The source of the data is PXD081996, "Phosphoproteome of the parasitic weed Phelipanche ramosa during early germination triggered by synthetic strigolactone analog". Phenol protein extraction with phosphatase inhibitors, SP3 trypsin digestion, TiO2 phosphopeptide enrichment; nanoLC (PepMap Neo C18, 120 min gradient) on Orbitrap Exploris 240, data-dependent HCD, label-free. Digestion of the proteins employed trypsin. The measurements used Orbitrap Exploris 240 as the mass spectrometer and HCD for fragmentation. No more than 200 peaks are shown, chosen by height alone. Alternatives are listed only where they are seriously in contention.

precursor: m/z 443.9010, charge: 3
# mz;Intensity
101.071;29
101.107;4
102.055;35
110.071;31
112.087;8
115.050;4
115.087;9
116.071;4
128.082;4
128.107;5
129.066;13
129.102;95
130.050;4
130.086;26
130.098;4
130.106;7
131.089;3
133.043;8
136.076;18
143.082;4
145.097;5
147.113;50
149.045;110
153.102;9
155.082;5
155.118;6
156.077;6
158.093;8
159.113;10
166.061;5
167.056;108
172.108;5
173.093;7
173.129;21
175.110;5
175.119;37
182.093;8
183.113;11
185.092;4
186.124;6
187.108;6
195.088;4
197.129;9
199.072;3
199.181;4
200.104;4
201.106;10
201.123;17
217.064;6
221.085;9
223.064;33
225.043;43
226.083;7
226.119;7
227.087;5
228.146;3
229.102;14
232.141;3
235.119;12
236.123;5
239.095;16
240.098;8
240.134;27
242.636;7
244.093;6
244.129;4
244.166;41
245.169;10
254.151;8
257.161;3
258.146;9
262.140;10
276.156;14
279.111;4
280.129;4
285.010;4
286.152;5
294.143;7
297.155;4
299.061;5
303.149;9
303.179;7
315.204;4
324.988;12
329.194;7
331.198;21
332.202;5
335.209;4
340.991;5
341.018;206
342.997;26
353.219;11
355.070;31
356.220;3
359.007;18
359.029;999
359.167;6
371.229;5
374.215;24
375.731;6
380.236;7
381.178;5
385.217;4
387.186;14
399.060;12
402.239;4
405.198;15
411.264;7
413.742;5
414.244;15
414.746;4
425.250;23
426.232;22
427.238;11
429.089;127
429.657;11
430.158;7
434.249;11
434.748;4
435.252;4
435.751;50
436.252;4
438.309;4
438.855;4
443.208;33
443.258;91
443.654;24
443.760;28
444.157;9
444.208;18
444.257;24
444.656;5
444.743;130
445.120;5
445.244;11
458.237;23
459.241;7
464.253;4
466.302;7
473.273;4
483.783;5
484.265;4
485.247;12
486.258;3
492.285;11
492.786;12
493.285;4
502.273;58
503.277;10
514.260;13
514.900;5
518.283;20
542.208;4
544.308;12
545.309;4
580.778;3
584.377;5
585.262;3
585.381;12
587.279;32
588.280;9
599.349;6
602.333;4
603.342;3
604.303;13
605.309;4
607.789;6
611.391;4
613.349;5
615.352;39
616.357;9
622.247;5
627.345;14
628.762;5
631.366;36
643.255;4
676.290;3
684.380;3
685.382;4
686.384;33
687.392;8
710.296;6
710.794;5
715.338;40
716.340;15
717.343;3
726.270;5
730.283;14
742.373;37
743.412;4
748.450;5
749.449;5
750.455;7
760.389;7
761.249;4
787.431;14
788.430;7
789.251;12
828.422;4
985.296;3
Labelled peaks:
mz,ion
175.119,y1 +R
303.179,y2 +Q
374.215,y3 +A
502.273,y4 +Q
615.352,y5 +I
743.412,y6 +Q
228.146,b2 +RA
329.194,b3 +T
458.237,b4 +E
587.279,b5 +E
294.143,b5²⁺
715.338,b6 +Q
828.422,b7 +I
514.260,b9²⁺ +QA
158.093,y1-NH3
286.152,y2-NH3
484.265,y4-H2O
485.247,y4-NH3
101.071,Imm-Q
102.055,Imm-E
112.087,Imm-R-NH3
459.241,b4+i
503.277,y4+i
588.280,b5+i
616.357,y5+i
716.340,b6+i
717.343,b6+2i
Shortlist:
1. RATEEQIQAQR: 90%
Modified residues: none
Calculated monoisotopic mass: 1328.6797 Da
Mass error: +1.1 ppm
Intensity explained: 11%
Backbone bonds with an ion: 9 of 10
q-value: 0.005
Residues whose order the peaks leave open: R1-A2